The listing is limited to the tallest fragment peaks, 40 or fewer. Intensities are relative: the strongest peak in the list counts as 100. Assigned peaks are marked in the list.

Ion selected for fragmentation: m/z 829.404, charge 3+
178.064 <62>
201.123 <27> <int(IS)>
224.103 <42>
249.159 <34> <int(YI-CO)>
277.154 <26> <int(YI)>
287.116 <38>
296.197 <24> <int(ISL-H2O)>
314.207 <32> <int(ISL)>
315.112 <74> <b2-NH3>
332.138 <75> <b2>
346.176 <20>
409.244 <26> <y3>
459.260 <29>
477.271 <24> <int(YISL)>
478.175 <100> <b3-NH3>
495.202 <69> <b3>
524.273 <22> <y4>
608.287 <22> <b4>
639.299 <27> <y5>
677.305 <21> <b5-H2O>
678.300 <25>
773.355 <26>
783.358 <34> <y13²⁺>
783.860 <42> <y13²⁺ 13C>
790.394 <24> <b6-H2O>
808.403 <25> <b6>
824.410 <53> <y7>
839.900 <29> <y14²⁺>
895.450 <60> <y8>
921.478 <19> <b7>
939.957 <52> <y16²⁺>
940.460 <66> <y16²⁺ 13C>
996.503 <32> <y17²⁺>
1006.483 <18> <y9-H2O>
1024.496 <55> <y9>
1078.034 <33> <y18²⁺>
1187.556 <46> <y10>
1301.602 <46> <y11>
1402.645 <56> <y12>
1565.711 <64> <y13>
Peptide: [+43.0058]-C[+57.0215]KYISLIYTNYEAGKDDYVK [0.99]
Cleavages seen: 14 of 19
Source protein: Glutathione S-transferase P (GSTP1, P09211)
Residues: 102-121
Protein's organism: Homo sapiens
Precursor neutral mass: 2485.190 Da
Order not shown by the fragments: C1-K2, S5-L6, G14-K15, Y18-K20

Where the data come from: The sample material stems from Homo sapiens. The sample: strain: LoVo. The proteins underwent trypsin digestion. Peptide fragmentation: HCD.